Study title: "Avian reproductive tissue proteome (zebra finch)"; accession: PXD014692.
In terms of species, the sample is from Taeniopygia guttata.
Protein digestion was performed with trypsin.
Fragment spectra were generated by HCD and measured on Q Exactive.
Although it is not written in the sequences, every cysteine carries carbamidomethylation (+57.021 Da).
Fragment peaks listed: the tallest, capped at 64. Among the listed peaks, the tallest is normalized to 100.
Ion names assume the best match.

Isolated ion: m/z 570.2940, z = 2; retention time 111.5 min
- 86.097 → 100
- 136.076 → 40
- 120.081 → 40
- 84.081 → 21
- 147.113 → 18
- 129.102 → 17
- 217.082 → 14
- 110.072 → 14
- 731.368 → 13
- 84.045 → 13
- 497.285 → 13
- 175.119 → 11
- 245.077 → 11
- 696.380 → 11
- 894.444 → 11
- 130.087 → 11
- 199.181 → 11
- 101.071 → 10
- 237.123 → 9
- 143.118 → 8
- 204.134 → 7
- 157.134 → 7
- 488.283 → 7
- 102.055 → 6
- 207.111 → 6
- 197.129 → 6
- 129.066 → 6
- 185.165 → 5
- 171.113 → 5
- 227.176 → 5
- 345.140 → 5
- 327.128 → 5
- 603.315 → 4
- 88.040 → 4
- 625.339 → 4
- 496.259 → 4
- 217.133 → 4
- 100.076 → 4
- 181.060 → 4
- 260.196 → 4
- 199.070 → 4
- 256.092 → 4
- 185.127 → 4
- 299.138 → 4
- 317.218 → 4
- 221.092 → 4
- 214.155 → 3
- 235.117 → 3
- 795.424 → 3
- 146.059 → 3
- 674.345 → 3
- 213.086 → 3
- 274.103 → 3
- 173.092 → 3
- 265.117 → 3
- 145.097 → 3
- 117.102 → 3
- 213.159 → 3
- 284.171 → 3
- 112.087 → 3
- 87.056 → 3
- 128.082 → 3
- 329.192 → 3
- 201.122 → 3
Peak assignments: 175.119 y1 +R, 329.192 y3 +PG, 497.285 y5 +PA, 625.339 y6 +Q, 696.380 y7 +A, 274.103 b3 +GDT, 345.140 b4 +A, 256.092 b3-H2O, 327.128 b4-H2O, 84.045 imm(Q-NH3), 88.040 imm(D), 101.071 imm(Q), 112.087 imm(R-NH3)
Call: GDTAVAQPAPGR, probable, 85%
Chemical formula: C47H78N16O17
Monoisotopic mass: 1138.5731 Da
Mass error: +0.3 ppm
Source protein: Transgelin (LOC100229272, A0A674H2J6)
Position in protein: 125-136
Cleavage: one end was not made by the enzyme